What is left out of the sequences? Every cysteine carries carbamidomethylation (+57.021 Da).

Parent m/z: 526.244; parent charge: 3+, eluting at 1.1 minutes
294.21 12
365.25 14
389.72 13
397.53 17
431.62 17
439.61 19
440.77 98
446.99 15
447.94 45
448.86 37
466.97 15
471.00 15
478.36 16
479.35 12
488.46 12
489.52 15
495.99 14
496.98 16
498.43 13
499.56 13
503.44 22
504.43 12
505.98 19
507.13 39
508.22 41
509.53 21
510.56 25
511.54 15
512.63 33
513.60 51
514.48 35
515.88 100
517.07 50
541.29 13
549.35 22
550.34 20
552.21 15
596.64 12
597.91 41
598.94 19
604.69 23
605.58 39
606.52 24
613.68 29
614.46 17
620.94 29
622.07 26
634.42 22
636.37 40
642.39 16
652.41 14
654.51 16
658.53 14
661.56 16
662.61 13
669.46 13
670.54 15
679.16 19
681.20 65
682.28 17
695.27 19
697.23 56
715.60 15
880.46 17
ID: HP[Oxidation]SDDEPFSALAFK
Match confidence: 30%
Could also be: H[Oxidation]PSDDEPFSALAFK (30%); HPSDDEP[Oxidation]FSALAFK (10%)
The site of the modification is ambiguous.
Peak identities (best match):
294.21 12 y2
365.25 14 y3
389.72 13 unassigned
397.53 17 unassigned
431.62 17 unassigned
439.61 19 unassigned
440.77 98 y8^2
446.99 15 unassigned
447.94 45 unassigned
448.86 37 unassigned
466.97 15 unassigned
471.00 15 unassigned
478.36 16 y4
479.35 12 unassigned
488.46 12 unassigned
489.52 15 unassigned
495.99 14 unassigned
496.98 16 unassigned
498.43 13 unassigned
499.56 13 unassigned
503.44 22 unassigned
504.43 12 unassigned
505.98 19 unassigned
507.13 39 unassigned
508.22 41 unassigned
509.53 21 unassigned
510.56 25 unassigned
511.54 15 unassigned
512.63 33 unassigned
513.60 51 unassigned
514.48 35 unassigned
515.88 100 unassigned
517.07 50 unassigned
541.29 13 unassigned
549.35 22 y5
550.34 20 unassigned
552.21 15 unassigned
596.64 12 unassigned
597.91 41 b11-H2O^2
598.94 19 unassigned
604.69 23 unassigned
605.58 39 unassigned
606.52 24 unassigned
613.68 29 unassigned
614.46 17 unassigned
620.94 29 unassigned
622.07 26 unassigned
634.42 22 unassigned
636.37 40 y6
642.39 16 b12^2
652.41 14 unassigned
654.51 16 unassigned
658.53 14 unassigned
661.56 16 unassigned
662.61 13 unassigned
669.46 13 unassigned
670.54 15 unassigned
679.16 19 unassigned
681.20 65 unassigned
682.28 17 unassigned
695.27 19 unassigned
697.23 56 b6
715.60 15 unassigned
880.46 17 y8

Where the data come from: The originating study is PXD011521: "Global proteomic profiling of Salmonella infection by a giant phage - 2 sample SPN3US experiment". The study profiles the proteome of Salmonella enterica serovar Typhimurium cells infected with the giant phage SPN3US. It compares them with an uninfected culture at 20 minutes post infection. Each sample's gel lane was cut into six slices that were analysed separately. Proteins were cut into peptides with trypsin. Instrument for these spectra: LTQ Orbitrap Velos. Fragment masses are of low resolution, good to about 0.5 m/z.